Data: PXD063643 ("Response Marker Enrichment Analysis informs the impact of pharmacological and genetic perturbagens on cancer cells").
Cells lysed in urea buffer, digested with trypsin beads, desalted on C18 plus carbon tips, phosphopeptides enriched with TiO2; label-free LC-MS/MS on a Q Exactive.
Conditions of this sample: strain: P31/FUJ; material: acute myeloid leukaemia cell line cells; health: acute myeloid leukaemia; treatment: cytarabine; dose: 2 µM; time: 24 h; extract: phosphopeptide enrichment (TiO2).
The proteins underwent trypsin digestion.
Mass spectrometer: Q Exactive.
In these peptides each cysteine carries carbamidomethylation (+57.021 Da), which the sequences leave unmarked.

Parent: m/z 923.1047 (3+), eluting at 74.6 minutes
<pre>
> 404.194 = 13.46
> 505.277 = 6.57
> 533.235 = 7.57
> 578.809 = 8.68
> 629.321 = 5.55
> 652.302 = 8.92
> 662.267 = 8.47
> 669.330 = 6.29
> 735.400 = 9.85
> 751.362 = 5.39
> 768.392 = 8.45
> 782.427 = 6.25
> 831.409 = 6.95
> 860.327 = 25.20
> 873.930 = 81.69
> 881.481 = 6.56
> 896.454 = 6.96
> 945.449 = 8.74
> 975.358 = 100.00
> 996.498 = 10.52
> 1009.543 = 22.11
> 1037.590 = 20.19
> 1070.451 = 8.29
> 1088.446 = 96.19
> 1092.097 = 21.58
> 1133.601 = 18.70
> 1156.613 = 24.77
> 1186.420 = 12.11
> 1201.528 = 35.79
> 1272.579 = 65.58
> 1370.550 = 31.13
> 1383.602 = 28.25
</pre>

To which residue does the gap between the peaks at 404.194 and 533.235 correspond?
They sit 129.041 apart, and that matches glutamate (E) (residue mass 129.043).

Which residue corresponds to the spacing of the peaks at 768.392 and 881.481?
The gap amounts to 113.089; the matching residue is leucine or isoleucine (L/I) at residue mass 113.084.

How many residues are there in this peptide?
The peptide has 25 residues.

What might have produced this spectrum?
LVQGGGAANLQFIQALLDS(+79.97)EEENDR
Conf.: very high, 99%

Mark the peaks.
{"404.194": "y3", "533.235": "y4", "662.267": "y5", "751.362": "b9-NH3", "768.392": "b9", "860.327": "y7-H3PO4", "881.481": "b10", "975.358": "y8-H3PO4", "1009.543": "b11", "1088.446": "y9-H3PO4", "1156.613": "b12", "1186.420": "y9", "1201.528": "y10-H3PO4", "1272.579": "y11-H3PO4", "1370.550": "y11"}

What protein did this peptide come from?
DDB1- and CUL4-associated factor 11 (DCAF11, Q8TEB1), residues 57 to 81.